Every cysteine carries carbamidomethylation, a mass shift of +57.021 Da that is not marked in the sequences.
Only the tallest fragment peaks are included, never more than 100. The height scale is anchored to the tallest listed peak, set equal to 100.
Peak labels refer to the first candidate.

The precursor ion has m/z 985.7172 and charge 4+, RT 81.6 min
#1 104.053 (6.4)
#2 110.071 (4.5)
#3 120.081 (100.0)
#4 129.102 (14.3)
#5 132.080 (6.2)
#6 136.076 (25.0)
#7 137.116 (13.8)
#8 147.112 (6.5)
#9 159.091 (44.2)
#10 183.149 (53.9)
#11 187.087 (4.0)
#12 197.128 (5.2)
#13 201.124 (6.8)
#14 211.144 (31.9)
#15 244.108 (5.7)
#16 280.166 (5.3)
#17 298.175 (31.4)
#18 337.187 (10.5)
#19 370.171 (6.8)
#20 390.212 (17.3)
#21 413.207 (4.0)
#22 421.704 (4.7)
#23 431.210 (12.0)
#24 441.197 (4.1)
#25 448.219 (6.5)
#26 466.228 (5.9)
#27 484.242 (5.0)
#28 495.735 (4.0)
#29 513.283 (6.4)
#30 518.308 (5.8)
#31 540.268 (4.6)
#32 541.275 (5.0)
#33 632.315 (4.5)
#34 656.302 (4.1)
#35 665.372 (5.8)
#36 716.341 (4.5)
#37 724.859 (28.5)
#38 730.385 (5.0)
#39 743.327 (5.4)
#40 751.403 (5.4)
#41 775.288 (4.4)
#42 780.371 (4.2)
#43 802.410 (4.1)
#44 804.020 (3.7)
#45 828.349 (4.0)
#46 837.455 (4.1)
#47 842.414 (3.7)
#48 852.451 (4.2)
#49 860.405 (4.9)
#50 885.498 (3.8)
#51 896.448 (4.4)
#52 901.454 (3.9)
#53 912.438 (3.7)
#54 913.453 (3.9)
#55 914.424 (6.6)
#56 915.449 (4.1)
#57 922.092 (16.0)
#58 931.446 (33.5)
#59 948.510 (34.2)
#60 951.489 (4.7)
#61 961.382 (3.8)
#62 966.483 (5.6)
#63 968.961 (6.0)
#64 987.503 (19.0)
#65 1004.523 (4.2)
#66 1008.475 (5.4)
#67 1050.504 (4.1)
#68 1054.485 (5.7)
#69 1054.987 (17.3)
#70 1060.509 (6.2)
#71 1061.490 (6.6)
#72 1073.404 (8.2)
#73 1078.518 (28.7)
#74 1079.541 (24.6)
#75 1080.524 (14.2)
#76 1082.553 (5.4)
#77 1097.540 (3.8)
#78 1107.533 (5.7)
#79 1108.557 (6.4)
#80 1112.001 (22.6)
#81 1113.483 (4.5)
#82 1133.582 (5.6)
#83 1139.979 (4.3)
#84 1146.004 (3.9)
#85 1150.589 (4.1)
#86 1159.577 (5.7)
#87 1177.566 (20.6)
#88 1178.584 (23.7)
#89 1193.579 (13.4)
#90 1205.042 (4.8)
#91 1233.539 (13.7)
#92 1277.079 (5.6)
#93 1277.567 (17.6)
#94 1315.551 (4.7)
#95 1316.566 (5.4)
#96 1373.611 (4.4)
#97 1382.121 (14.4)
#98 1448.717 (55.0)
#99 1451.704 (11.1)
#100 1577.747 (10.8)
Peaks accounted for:
ion	m/z
y(1) +K	147.112
y(3) +GW	390.212
y(4) +K	518.308
y(5) +F	665.372
y(7) +PW	948.510
y(8) +M	1079.541
y(8)^2	540.268
y(9) +N	1193.579
y(12) +PSA	1448.717
y(12)^2	724.859
y(13) +E	1577.747
y(18)^2	1054.485
y(19)^2 +N[+0.9840]	1112.001
y(20)^2 +W	1205.042
y(21)^2 +G	1233.539
y(22)^2 +S	1277.079
y(24)^2 +PI	1382.121
y(28)^3	1060.509
b(4)	448.219
b(8)	860.405
b(9) +A	931.446
b(10) +F	1078.518
b(11) +V	1177.566
y(1)-H2O	129.102
y(12)-NH3^2	716.341
y(13)-H2O^2	780.371
y(24)-NH3^2	1373.611
b(7)-H2O	743.327
b(8)-H2O	842.414
b(9)-H2O	913.453
b(9)-NH3	914.424
b(10)-NH3	1061.490
b(11)-H2O	1159.577
int(PI-CO)	183.149
int(VP)	197.128
int(TV)	201.124
int(PI)	211.144
int(GW)	244.108
int(PIS-H2O)	280.166
int(PIS)	298.175
int(PSAN)	370.171
int(PWF)	431.210
int(PDTVA)	484.242
int(PISGW)	541.275
int(PISGWN[+0.9840])	656.302
Imm-M	104.053
Imm-F	120.081
Imm-Y	136.076
Imm-W	159.091
Rank 1: IGYNPDTVAFVPISGWN[+0.9840]GDNMLEPSANMPWFKGWK
Est. probability: 0.55
Close rivals: IGYNPDTVAFVPISGWNGDN[+0.9840]MLEPSANMPWFKGWK [0.40]
Same sequence; the site is what is uncertain.
Measured neutral mass: 3938.840 Da

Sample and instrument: Material from Homo sapiens was analysed. Conditions of this sample: material: cell lysate; method: SILAC, Q Exactive; silac pair: MCF-10A vs MCF-7. Digestion was done with trypsin. Fragmentation was carried out by HCD.